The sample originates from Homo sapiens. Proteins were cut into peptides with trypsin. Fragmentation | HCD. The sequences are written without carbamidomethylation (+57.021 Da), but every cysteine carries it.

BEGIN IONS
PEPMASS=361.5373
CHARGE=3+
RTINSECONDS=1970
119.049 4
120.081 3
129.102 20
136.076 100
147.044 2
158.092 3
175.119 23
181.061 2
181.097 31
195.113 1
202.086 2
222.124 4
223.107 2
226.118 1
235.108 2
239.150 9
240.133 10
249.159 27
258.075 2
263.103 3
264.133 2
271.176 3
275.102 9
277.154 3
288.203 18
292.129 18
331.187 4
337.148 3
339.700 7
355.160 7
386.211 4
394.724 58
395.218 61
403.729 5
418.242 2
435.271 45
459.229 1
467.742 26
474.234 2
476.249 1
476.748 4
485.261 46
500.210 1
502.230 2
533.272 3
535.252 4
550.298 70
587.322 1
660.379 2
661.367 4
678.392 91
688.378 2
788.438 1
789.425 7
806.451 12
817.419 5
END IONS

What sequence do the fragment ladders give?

For precursor m/z 361.5373 and charge 3+: neutral mass 1081.590 Da.

y series, reading in from the C-terminus, initial value water plus a proton (19.018):
y1 175.119: +156.101 = R
y2 288.203: +113.084 = L/I
y3 435.271: +147.068 = F
y4 550.298: +115.027 = D
y5 678.392: +128.094 = K
y6 806.451: +128.059 = Q
Last y ion to whole peptide (MH+): 276.15 = a gap that could be L/I + Y

These singly charged ions give only part of the sequence: [gap 276.15]QKDFLR. Any L could be I.

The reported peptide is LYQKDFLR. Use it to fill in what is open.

LY weighs 276.147, for the gap of 276.15.
The whole peptide comes to 1081.592 Da, against 1081.590 measured.

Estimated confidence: 0.99
Identified fragments:
120.08 → immonium F
136.08 → immonium Y
158.09 → y1-NH3
175.12 → y1
235.11 → DF-CO internal
249.16 → a2
263.10 → DF internal
264.13 → YQ-CO internal
271.18 → y2-NH3
277.15 → b2
288.20 → y2
292.13 → YQ internal
331.19 → y5-NH3++
339.70 → y5++
394.72 → y6-H2O++
395.22 → y6-NH3++
403.73 → y6++
418.24 → y3-NH3
435.27 → y3
476.75 → y7-NH3++
485.26 → y7++
533.27 → y4-NH3
535.25 → YQKD internal
550.30 → y4
660.38 → y5-H2O
661.37 → y5-NH3
678.39 → y5
788.44 → y6-H2O
789.43 → y6-NH3
806.45 → y6